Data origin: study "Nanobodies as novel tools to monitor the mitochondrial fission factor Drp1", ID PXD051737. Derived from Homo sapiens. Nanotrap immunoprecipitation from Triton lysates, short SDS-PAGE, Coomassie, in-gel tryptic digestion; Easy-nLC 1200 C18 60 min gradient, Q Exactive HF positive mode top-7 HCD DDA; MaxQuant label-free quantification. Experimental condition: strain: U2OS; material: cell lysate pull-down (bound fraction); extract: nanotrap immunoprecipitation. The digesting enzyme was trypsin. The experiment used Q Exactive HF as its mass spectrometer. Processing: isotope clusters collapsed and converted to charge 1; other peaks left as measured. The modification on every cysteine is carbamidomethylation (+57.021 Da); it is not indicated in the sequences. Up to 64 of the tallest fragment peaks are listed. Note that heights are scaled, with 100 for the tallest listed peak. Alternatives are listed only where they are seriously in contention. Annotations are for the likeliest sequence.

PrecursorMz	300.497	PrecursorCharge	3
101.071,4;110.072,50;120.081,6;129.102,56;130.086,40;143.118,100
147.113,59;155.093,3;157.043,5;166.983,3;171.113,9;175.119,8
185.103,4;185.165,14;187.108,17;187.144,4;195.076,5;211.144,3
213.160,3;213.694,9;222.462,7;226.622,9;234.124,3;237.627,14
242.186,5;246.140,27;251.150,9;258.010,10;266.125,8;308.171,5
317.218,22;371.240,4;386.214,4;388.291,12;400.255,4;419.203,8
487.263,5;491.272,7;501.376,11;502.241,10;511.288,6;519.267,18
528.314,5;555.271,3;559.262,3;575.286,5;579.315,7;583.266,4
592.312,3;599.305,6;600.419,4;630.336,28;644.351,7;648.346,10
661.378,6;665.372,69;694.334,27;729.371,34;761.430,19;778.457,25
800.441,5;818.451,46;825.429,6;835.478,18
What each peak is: 101.071 is imm Q, 110.072 is imm H, 129.102 is y1-H2O, 130.086 is y1-NH3, 143.118 is a2, 147.113 is y1, 171.113 is b2, 242.186 is y2-H2O, 308.171 is b3, 317.218 is y3, 400.255 is y4-CH4SO, 419.203 is b4-NH3, 519.267 is b5-CH4SO, 528.314 is y5-CH4SO, 555.271 is a5, 575.286 is y5-NH3, 583.266 is b5, 592.312 is y5, 665.372 is y6-CH4SO, 729.371 is y6, 778.457 is y7-CH4SO, 825.429 is y7-NH3
Match: GLHQM[Oxidation]GIK 95%
Calculated monoisotopic mass: 898.4695 Da; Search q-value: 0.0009; Protein match: Filamin-C (FLNC, Q14315); Order not shown by the fragments: G1-L2, Q4-M5, G6-I7